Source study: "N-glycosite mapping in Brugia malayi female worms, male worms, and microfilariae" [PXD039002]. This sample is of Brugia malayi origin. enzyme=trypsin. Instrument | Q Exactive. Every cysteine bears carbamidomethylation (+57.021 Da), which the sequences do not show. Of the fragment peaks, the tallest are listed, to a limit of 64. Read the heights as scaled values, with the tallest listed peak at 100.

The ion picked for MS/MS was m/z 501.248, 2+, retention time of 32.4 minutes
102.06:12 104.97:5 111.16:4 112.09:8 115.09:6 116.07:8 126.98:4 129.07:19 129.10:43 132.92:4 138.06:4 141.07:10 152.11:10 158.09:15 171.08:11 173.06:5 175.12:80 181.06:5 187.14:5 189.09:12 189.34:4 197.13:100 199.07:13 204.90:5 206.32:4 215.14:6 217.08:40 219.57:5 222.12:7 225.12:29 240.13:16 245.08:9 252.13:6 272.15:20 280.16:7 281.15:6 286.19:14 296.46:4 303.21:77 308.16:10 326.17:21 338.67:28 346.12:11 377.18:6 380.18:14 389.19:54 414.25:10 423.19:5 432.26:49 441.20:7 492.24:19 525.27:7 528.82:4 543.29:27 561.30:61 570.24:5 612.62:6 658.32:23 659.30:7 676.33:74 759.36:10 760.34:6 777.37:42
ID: [Gln->pyro-Glu]-QLTDEEKR
Match confidence: secure, 99%
Modifications: cyclisation to pyroglutamate on the N-terminus
Molecular formula: C41H68N12O17
Theoretical neutral mass: 1000.4825 Da
Explained intensity: 81%
Bond coverage: 6 of 7
Taxon: Brugia malayi
Residues whose order the peaks leave open: Q1-L2
Annotated peaks: immonium E 102.06; immonium R-17 112.09; y1-17 158.09; y1 175.12; LT-28 internal 187.14; TD-28 internal 189.09; a2 197.13; TD-18 internal 199.07; LT internal 215.14; TD internal 217.08; b2 225.12; DE internal 245.08; y4-18^2+ 272.15; y4^2+ 281.15; y2-17 286.19; y2 303.21; b3-18 308.16; b3 326.17; y5^2+ 338.67; TDE internal 346.12; y6-18^2+ 380.18; y6^2+ 389.19; y3-18 414.25; b4-18 423.19; y3 432.26; b4 441.20; prec-18^2+ 492.24; y4-18 543.29; y4 561.30; b5 570.24; y5-18 658.32; y5-17 659.30; y5 676.33; y6-18 759.36; y6-17 760.34; y6 777.37